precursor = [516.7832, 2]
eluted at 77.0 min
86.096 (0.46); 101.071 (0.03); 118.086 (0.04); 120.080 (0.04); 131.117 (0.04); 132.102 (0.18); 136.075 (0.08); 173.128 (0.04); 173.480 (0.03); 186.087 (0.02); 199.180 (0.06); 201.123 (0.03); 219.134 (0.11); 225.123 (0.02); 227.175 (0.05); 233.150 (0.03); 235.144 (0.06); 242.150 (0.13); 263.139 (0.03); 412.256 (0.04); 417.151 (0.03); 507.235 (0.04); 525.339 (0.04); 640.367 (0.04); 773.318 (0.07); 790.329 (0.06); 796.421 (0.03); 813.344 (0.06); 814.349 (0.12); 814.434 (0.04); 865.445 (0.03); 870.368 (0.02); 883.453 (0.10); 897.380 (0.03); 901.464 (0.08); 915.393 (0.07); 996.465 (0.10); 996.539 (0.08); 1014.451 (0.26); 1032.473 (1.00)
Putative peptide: ILGQLDSSSL
Match confidence: strong
Alternatives: IQGLDSSLSL (very weak)
Modifications: none; Formula: C44H77N11O17; Intensity explained: 34%; Backbone bonds with an ion: 6 of 9; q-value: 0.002; Protein match: Plakophilin-2 (PKP2, Q99959); Measured neutral mass: 1031.552 Da
Labelled peaks for the leading candidate:
86.096 (0.46) imm. L/I; 101.071 (0.03) imm. Q; 118.086 (0.04) ?; 120.080 (0.04) ?; 131.117 (0.04) ?; 132.102 (0.18) y1; 136.075 (0.08) ?; 173.128 (0.04) ?; 173.480 (0.03) ?; 186.087 (0.02) ?; 199.180 (0.06) a2; 201.123 (0.03) y2-H2O; 219.134 (0.11) y2; 225.123 (0.02) ?; 227.175 (0.05) b2; 233.150 (0.03) ?; 235.144 (0.06) ?; 242.150 (0.13) ?; 263.139 (0.03) ?; 412.256 (0.04) b4; 417.151 (0.03) ?; 507.235 (0.04) ?; 525.339 (0.04) b5; 640.367 (0.04) b6; 773.318 (0.07) ?; 790.329 (0.06) ?; 796.421 (0.03) b8-H2O; 813.344 (0.06) ?; 814.349 (0.12) ?; 814.434 (0.04) b8; 865.445 (0.03) ?; 870.368 (0.02) ?; 883.453 (0.10) b9-H2O; 897.380 (0.03) ?; 901.464 (0.08) b9; 915.393 (0.07) ?; 996.465 (0.10) ?; 996.539 (0.08) ?; 1014.451 (0.26) ?; 1032.473 (1.00) ?

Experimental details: Sample species: Homo sapiens. Which protease was used? None; the peptides were measured undigested. Instrument for these spectra: Orbitrap Fusion.